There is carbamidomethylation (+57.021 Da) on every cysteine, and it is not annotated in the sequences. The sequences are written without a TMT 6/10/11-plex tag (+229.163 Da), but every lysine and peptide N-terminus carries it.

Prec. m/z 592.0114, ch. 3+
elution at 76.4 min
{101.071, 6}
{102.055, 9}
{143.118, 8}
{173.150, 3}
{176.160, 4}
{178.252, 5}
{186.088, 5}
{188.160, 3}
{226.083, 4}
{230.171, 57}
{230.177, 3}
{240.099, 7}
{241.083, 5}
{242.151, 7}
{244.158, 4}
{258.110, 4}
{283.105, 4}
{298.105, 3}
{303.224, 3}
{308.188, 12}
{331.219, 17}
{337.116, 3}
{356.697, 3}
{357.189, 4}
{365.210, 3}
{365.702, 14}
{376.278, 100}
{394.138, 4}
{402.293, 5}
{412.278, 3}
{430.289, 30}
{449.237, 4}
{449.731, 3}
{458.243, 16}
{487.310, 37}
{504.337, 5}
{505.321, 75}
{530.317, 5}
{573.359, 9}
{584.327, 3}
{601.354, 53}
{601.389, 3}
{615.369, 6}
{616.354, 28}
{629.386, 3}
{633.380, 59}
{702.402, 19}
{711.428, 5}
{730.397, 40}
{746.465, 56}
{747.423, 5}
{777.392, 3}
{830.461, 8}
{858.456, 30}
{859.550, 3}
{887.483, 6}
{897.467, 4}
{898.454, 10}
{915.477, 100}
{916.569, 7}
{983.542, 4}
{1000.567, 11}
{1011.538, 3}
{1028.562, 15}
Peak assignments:
m/z 101.071: Imm-Q
m/z 102.055: Imm-E
m/z 186.088: int QG
m/z 230.171: cleaved tag
m/z 240.099: int EQ-H2O
m/z 242.151: int LQ
m/z 244.158: y2-H2O^2+
m/z 258.110: int EQ
m/z 303.224: a1
m/z 308.188: y3-H2O^2+
m/z 331.219: b1
m/z 376.278: y1
m/z 402.293: a2
m/z 412.278: b2-H2O
m/z 430.289: b2
m/z 487.310: b3
m/z 505.321: y2
m/z 573.359: a4
m/z 584.327: b4-NH3
m/z 601.354: b4
m/z 615.369: y3-H2O
m/z 616.354: y3-NH3
m/z 633.380: y3
m/z 702.402: a5
m/z 730.397: b5
m/z 746.465: y4
m/z 830.461: a6
m/z 858.456: b6
m/z 859.550: y5
m/z 887.483: a7
m/z 897.467: b7-H2O
m/z 898.454: b7-NH3
m/z 915.477: b7
m/z 916.569: y6
m/z 1000.567: a8
m/z 1011.538: b8-NH3
m/z 1028.562: b8
What it could be: {"TVGNEQGILQEK": "99%"}
Modified residues: only the fixed ones | Chemical formula: C71[13C]8H134N18[15N]2O25 | Theoretical neutral mass: 1773.0038 Da | Error: +4.8 ppm | Intensity explained: 87% | Backbone bonds with an ion: 11 of 11 | Protein: AAA ATPase (Dhaf_2042, B8FRU1) | Position in protein: 85-96 | Taxon: Desulfitobacterium hafniense | Observed mass: 1773.012 Da | Residues whose order the peaks leave open: none

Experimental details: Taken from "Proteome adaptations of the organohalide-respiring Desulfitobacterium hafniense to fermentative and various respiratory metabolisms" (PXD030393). Species sampled: Desulfitobacterium hafniense DCB-2. The sample: strain: DCB-2; material: cells; extract: OFF-Gel peptide fraction; fraction: 02. The protease used was trypsin. Mass spectrometer: Orbitrap Fusion Lumos. Fragmentation method: HCD.